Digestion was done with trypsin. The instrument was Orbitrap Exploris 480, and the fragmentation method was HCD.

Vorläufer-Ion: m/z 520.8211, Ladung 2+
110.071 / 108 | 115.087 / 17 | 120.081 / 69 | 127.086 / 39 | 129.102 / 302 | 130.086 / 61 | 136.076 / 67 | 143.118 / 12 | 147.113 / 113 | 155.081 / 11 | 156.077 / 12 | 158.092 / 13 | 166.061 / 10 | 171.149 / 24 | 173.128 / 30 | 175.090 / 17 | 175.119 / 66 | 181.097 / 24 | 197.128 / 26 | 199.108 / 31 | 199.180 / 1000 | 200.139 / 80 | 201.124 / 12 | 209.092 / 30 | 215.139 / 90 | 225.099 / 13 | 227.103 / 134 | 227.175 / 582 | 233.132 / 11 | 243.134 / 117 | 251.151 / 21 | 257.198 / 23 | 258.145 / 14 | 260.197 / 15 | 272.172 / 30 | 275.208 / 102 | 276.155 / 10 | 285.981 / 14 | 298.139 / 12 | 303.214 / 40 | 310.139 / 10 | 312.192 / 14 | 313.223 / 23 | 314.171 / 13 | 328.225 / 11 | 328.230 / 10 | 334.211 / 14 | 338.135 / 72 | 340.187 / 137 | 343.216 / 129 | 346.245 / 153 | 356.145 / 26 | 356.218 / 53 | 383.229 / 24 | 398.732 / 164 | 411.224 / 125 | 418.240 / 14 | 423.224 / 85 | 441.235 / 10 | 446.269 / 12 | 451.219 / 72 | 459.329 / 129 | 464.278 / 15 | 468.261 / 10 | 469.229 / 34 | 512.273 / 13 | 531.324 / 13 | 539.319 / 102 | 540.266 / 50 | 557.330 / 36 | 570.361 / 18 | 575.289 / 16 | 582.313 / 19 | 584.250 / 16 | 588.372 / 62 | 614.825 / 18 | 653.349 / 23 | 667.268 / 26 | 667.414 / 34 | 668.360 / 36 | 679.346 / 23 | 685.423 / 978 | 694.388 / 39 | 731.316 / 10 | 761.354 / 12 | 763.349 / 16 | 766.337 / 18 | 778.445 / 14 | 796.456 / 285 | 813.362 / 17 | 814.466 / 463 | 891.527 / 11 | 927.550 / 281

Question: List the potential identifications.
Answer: ILEPEIAKK
Estimated probability: 99%

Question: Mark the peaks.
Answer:
a2: 199.18
y6: 685.42
b2: 227.18
y7: 814.47
y1-H2O: 129.10
y7-H2O: 796.46
y8: 927.55
y7-H2O++: 398.73
y3: 346.25
int(LEP): 340.19
int(EP): 227.10
y4: 459.33
y6++: 343.22
int(PEIA): 411.22
int(LE): 243.13
y1: 147.11
y2: 275.21
int(PEIAK): 539.32
int(LE-CO): 215.14
int(AK): 200.14
int(EPE-H2O): 338.14
y5: 588.37
y1-NH3: 130.09
b3: 356.22
y6-H2O: 667.41
int(LEPE): 469.23
int(EP-CO): 199.11
int(EP-H2O): 209.09
int(EPE): 356.15
int(IAK): 313.22
y2-H2O: 257.20
b5: 582.31
y5-H2O: 570.36
y8++: 464.28
y6-H2O++: 334.21
int(EIA): 314.17
a3: 328.23

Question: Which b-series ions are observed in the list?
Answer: b2, b3 and b5.

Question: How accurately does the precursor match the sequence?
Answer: Since the calculated m/z is 520.8211, the error works out to -0.1 ppm.

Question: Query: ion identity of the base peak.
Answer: m/z 199.180 corresponds to a2, i.e. the first 2 residues (IL), charge 1+, minus CO.

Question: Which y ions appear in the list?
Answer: y1, y2, y3, y4, y5, y6, y7 and y8.